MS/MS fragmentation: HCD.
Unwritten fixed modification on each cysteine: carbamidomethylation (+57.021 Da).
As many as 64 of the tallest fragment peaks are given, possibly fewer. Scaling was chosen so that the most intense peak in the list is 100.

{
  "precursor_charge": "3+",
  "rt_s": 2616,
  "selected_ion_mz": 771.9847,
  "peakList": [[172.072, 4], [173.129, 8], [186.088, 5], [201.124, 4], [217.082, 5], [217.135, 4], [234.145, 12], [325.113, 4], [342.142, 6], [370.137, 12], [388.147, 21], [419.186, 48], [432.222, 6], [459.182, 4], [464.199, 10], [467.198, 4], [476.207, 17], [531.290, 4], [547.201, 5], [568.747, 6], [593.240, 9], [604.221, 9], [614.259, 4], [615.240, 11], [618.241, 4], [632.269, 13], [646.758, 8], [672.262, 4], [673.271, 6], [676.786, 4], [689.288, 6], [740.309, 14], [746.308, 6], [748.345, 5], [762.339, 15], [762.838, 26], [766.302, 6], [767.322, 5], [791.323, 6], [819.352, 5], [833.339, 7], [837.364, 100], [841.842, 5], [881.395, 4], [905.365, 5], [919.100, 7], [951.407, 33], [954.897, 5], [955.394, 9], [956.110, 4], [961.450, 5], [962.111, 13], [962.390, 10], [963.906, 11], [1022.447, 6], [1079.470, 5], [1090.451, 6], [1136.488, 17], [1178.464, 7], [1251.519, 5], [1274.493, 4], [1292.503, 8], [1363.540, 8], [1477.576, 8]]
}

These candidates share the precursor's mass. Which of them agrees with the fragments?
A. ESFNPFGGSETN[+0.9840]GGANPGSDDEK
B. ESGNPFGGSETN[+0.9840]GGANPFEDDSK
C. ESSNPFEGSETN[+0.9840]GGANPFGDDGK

(B)
Compare the matched b and y ions: 2 for A, 27 for B and 2 for C.

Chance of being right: 0.99
Assigned peaks:
- 172.072: int(GN)
- 186.088: int(AN)
- 217.082: b2
- 234.145: y2
- 370.137: b4-18
- 388.147: b4
- 419.186: y7^2+
- 464.199: y4
- 476.207: y8^2+
- 568.747: y11^2+
- 593.240: y5
- 604.221: int(PFEDD)
- 614.259: b6-18
- 615.240: b6-17
- 632.269: b6
- 672.262: b7-17
- 676.786: y13^2+
- 689.288: b7
- 740.309: y6
- 746.308: b8
- 766.302: parent-17^3+
- 819.352: y7-18
- 833.339: b9
- 837.364: y7
- 841.842: y17^2+
- 951.407: y8
- 954.897: y19-18^2+
- 955.394: y19-17^2+
- 962.390: b10
- 963.906: y19^2+
- 1022.447: y9
- 1079.470: y10
- 1136.488: y11
- 1178.464: b12
- 1251.519: y12
- 1274.493: b14-18
- 1292.503: b14
- 1363.540: b15
- 1477.576: b16